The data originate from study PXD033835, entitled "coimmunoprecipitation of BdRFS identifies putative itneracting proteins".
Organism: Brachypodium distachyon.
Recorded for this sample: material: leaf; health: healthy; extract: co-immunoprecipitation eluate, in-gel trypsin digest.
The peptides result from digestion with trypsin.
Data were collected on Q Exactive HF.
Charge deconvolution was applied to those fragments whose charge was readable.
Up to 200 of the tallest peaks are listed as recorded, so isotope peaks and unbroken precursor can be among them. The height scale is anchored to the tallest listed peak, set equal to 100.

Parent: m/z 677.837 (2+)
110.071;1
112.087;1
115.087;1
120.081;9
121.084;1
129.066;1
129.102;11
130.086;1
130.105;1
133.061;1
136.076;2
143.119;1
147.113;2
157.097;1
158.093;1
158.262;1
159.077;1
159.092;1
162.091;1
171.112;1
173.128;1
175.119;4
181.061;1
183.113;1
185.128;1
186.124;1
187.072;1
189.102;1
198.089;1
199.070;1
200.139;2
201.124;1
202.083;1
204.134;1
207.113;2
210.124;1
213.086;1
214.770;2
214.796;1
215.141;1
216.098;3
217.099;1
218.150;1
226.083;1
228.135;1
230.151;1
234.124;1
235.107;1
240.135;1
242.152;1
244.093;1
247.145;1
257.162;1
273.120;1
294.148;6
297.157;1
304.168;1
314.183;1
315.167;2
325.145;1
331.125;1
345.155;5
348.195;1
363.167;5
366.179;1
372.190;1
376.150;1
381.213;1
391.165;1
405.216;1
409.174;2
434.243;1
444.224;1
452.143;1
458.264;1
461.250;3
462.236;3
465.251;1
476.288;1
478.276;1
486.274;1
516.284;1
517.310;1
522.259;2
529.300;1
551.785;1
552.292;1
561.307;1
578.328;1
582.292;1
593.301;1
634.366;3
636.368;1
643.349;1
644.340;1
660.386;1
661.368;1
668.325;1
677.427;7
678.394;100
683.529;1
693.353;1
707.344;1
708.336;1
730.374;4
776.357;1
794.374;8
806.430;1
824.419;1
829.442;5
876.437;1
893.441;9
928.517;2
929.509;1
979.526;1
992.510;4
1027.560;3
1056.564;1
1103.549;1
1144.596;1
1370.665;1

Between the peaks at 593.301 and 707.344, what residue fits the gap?
The interval measures 114.043 and matches asparagine (N), residue mass 114.043.

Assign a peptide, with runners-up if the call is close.
FSQVVSNALDM(ox)K
Probability correct: 99%

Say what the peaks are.
120.081 F immonium
121.084 F immonium 13C
129.102 y_1-H2O
130.086 y_1-NH3
130.105 y_1-H2O 13C
147.113 y_1
185.128 int(AL)
198.089 int(SQ-H2O)
200.139 int(QV-CO)
202.083 int(SN)
207.113 a_2
216.098 int(SQ)
217.099 int(SQ) 13C
228.135 int(QV)
230.151 y_2-CH4SO
235.107 b_2
273.120 int(SNA)
294.148 y_2
297.157 int(SQV-H2O)
315.167 int(SQV)
345.155 b_3-H2O
363.167 b_3
372.190 int(VSNA)
391.165 y_3-H2O
409.174 y_3
434.243 a_4
444.224 b_4-H2O
458.264 y_4-CH4SO
462.236 b_4
522.259 y_4
529.300 y_5-CH4SO
551.785 y_10-H2O^2
561.307 b_5
593.301 y_5
707.344 y_6
730.374 y_7-CH4SO
776.357 y_7-H2O
794.374 y_7
829.442 y_8-CH4SO
893.441 y_8
928.517 y_9-CH4SO
992.510 y_9
1056.564 y_10-CH4SO
1103.549 y_10-NH3

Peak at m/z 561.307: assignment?
m/z 561.307 represents b_5, namely the first 5 residues (FSQVV), charge 1+.

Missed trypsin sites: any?
Zero missed sites.

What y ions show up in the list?
y1, y2, y3, y4, y5, y6, y7, y8 and y9.

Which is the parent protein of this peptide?
40S ribosomal protein S18 (LOC100844498, I1H396), residues 95 to 106; the same sequence is also encoded elsewhere (other genes: 1).